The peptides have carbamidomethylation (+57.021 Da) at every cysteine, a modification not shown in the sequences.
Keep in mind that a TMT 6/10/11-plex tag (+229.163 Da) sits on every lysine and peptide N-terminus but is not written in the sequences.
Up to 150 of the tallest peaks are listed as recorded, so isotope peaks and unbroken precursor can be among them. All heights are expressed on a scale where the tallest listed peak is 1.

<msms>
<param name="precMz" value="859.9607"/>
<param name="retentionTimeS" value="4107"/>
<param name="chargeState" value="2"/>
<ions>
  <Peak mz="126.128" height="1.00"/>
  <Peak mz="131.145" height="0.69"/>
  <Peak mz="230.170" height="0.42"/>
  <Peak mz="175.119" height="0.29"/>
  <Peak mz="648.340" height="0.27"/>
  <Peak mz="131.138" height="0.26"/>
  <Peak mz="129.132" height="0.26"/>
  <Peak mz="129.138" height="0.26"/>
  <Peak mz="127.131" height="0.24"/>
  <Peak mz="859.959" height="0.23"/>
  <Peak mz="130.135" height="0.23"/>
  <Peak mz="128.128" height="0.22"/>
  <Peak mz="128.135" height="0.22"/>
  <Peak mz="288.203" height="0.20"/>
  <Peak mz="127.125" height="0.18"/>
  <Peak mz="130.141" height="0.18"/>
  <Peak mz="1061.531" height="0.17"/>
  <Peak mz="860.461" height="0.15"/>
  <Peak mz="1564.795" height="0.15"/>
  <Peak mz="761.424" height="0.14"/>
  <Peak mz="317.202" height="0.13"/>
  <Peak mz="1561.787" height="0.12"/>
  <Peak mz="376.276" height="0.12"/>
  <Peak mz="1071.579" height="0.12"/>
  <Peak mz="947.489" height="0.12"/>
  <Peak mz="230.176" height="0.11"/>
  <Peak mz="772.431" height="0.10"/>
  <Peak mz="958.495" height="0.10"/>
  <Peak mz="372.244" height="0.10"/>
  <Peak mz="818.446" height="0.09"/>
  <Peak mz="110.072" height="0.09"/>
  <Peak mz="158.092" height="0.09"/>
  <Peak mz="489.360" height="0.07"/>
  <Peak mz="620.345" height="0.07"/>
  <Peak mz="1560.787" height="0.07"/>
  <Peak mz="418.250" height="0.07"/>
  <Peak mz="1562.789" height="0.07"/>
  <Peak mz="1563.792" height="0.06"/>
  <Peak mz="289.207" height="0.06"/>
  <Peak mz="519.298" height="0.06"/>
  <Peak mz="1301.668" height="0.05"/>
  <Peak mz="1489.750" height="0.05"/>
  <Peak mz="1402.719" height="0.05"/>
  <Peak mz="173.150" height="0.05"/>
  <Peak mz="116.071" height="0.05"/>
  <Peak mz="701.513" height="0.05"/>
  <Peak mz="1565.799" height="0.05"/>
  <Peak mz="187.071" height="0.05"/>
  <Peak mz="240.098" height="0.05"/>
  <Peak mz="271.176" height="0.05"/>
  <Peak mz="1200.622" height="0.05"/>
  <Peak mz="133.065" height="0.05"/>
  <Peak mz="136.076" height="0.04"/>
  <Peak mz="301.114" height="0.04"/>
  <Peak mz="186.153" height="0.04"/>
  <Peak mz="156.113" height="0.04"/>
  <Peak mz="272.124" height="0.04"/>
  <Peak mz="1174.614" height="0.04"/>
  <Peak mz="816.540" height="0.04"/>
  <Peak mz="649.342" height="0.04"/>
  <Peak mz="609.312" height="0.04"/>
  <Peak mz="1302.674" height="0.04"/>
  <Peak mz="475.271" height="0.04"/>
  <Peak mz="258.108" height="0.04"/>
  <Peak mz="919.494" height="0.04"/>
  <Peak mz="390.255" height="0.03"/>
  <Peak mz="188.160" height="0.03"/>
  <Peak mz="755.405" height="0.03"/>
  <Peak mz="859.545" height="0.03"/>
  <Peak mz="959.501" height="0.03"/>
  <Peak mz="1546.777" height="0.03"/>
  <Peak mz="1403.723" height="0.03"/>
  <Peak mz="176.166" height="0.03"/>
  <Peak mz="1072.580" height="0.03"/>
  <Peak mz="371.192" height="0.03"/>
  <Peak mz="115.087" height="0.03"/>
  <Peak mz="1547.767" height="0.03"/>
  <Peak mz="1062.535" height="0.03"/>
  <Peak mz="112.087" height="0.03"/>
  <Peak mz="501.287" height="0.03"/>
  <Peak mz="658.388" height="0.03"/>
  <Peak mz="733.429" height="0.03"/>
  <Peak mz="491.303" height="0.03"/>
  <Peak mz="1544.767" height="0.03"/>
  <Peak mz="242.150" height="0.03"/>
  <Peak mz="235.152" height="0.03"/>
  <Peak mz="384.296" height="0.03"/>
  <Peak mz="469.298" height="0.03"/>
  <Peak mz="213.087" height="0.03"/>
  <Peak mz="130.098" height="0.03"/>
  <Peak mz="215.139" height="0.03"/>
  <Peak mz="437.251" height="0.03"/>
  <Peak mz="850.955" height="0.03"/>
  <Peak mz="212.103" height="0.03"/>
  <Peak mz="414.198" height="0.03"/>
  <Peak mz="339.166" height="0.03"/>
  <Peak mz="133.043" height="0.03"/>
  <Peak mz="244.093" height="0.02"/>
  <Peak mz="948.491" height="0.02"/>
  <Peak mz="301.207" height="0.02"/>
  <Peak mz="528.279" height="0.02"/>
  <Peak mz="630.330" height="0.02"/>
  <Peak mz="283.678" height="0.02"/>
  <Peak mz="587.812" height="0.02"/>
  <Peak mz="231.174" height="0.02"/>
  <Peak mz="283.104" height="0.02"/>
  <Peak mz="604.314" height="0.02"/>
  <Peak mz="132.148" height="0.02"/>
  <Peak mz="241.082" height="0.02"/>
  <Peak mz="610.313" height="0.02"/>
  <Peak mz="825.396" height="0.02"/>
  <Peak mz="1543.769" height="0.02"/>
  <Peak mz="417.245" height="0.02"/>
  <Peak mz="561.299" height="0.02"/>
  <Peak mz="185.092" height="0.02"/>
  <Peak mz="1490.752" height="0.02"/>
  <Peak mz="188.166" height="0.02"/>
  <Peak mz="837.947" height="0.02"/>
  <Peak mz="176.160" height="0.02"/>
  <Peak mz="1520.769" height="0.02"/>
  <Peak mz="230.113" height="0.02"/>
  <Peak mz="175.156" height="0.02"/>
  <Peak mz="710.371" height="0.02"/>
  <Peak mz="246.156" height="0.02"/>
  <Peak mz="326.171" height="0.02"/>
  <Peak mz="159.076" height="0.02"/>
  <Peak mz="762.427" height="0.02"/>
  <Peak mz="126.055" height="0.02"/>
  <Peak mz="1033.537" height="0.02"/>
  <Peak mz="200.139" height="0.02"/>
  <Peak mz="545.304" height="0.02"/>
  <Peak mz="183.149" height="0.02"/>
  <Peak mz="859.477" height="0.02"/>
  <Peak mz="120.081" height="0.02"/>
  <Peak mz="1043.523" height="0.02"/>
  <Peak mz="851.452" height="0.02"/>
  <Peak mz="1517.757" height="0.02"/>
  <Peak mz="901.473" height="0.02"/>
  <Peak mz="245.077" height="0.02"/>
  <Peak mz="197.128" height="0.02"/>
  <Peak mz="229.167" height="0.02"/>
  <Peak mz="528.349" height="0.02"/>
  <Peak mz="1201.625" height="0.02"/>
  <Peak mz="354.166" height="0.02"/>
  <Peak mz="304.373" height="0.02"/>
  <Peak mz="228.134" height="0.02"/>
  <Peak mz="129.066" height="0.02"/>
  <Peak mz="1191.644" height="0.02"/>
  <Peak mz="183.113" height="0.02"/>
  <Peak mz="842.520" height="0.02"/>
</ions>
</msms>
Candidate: STTELGENLQELR
Conf.: very high, 99%
Chemical formula: C69[13C]4H124N19[15N]O27; Calculated mass: 1717.9049 Da; Share of listed intensity explained: 75%; From protein: Utrophin (UTRN, P46939); Residues: 2111-2123; Organism: Homo sapiens; Observed mass: 1717.907 Da; Residues the ladder does not order: none
Explained peaks: 175.12 (y1), 288.20 (y2), 417.25 (y3), 545.30 (y4), 658.39 (y5), 772.43 (y6), 901.47 (y7), 958.50 (y8), 1071.58 (y9), 1200.62 (y10), 1301.67 (y11), 1402.72 (y12), 317.20 (b1), 418.25 (b2), 519.30 (b3), 648.34 (b4), 761.42 (b5), 818.45 (b6), 947.49 (b7), 1061.53 (b8), 1174.61 (b9), 158.09 (y1-17), 271.18 (y2-17), 528.28 (y4-17), 755.41 (y6-17), 501.29 (b3-18), 630.33 (b4-18), 1043.52 (b8-18), 390.26 (a2), 491.30 (a3), 620.35 (a4), 733.43 (a5), 919.49 (a7), 1033.54 (a8), 850.96 (precursor-18^2), 859.96 (precursor^2), 159.08 (internal-GE-28), 187.07 (internal-GE), 200.14 (internal-NL-28), 228.13 (internal-NL), 230.11 (internal-QE-28), 240.10 (internal-QE-18), 242.15 (internal-LQ), 244.09 (internal-EN), 258.11 (internal-QE), 283.10 (internal-GEN-18), 301.11 (internal-GEN), 371.19 (internal-LQE), 414.20 (internal-LGEN), 112.09 (imm R-17), 230.17 (whole tag), 126.13 (tag reporter), 127.13 (tag reporter), 127.13 (tag reporter), 128.13 (tag reporter), 128.14 (tag reporter), 129.13 (tag reporter), 129.14 (tag reporter), 130.14 (tag reporter), 130.14 (tag reporter), 131.14 (tag reporter), 131.15 (tag reporter), 132.15 (tag reporter iso1), 231.17 (whole tag iso1), 289.21 (y2 iso1), 649.34 (b4 iso1), 762.43 (b5 iso1), 851.45 (precursor-18^2 iso1), 860.46 (precursor^2 iso1), 948.49 (b7 iso1), 959.50 (y8 iso1), 1062.54 (b8 iso1), 1072.58 (y9 iso1), 1201.63 (y10 iso1), 1302.67 (y11 iso1), 1403.72 (y12 iso1)

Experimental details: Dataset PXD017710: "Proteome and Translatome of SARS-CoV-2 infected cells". The sample under study is from Homo sapiens. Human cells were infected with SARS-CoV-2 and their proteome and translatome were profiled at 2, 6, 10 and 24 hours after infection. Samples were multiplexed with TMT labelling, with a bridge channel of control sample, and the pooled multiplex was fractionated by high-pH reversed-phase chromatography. Recorded for this sample: run type: fraction series; material: cells; fraction: 2. The sample was digested using trypsin. Setup: Q Exactive HF, HCD.